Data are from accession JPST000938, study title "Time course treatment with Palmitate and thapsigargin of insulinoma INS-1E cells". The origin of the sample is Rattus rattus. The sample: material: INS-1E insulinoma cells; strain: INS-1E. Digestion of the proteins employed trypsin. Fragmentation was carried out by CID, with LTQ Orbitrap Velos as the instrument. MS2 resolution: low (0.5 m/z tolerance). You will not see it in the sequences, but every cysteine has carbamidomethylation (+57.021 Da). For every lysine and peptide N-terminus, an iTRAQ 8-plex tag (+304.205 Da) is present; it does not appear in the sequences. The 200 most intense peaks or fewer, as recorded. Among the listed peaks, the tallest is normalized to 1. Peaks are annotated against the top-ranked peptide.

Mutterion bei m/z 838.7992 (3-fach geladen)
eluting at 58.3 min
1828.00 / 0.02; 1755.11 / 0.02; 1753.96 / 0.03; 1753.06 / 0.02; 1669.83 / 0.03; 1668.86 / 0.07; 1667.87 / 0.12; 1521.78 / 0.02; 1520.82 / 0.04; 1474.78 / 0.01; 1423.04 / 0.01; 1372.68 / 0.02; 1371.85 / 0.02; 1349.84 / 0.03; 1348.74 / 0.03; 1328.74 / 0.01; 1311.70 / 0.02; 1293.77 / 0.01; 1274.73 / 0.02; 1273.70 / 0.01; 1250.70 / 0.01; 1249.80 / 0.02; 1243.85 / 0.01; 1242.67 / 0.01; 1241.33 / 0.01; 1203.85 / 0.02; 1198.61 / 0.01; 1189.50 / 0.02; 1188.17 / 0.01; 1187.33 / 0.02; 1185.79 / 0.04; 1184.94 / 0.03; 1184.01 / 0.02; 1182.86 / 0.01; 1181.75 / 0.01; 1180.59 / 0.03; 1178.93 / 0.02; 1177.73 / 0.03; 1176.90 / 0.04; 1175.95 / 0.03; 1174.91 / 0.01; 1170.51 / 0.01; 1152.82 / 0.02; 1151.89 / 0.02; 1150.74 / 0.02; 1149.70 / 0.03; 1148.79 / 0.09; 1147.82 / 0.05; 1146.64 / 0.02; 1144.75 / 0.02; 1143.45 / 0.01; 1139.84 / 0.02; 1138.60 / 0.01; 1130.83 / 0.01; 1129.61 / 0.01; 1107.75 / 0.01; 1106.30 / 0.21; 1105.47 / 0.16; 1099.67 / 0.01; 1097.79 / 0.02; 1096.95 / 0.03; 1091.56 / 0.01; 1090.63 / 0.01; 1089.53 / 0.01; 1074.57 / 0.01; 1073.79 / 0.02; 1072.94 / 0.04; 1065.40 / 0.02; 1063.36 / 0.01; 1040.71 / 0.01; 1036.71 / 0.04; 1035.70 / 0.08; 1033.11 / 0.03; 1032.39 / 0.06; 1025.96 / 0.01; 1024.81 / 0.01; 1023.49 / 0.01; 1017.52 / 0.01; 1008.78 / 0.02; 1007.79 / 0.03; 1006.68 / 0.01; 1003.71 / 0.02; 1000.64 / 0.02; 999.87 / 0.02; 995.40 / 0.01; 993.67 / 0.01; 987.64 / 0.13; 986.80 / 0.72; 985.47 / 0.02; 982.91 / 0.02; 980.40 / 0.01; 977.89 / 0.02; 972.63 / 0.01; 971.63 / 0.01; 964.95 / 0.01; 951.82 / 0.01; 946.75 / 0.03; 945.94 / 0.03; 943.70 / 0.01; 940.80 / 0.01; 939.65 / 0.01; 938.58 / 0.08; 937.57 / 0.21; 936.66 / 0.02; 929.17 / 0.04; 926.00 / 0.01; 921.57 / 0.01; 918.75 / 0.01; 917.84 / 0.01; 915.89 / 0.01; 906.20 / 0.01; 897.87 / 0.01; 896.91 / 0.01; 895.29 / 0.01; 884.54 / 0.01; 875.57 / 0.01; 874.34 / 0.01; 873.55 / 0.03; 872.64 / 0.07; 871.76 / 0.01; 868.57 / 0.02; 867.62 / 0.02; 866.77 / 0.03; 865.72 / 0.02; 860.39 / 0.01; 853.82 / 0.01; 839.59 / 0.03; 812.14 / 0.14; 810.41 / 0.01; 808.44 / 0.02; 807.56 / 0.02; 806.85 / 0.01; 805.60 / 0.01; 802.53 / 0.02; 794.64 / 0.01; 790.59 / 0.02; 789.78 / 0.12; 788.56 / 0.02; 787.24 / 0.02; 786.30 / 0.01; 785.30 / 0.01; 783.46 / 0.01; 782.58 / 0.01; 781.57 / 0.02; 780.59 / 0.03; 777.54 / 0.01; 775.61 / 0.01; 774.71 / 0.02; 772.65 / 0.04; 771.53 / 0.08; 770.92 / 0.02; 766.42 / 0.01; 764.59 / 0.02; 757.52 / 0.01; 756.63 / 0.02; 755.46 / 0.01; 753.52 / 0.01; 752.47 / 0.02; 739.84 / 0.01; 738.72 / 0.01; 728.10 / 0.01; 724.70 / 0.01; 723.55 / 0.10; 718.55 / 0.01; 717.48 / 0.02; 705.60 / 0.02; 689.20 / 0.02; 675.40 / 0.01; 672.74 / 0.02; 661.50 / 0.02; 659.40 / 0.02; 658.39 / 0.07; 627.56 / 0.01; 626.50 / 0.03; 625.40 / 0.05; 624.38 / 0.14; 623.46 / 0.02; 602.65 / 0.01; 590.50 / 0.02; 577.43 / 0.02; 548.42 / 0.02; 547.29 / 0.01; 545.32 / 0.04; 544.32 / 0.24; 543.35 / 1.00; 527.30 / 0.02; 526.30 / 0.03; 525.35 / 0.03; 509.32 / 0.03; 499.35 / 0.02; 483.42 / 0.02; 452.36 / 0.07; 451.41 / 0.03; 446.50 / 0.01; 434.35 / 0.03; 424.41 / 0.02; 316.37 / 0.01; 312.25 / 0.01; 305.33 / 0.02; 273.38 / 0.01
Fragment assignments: a1 424.41; b1 452.36; b2 509.32; y5-18 525.35; y5 543.35; y5 iso1 544.32; b3 624.38; b3 iso1 625.40; y6 658.39; y6 iso1 659.40; b4 723.55; b4 iso1 724.70; y7 771.53; y7 iso1 772.65; y11(2+) 789.78; b10(2+) 872.64; b11(2+) 929.17; b6 937.57; b6 iso1 938.58; b12(2+) 986.80; y15(2+) 1003.71; b8-18 1180.59; b8-18 iso1 1181.75; y8-18 1185.79; b9 1311.70
Assignment: FGDVVDCTLKLDPITGR (prob. 99%)
Chemical formula: C97[13C]14H184N28[15N]2O33S
Calculated monoisotopic mass: 2513.3773 Da
Precursor mass error: -0.6 ppm
Neutral mass: 2513.376 Da
Order taken from the database: V5-D6, C7-L9, P13-R17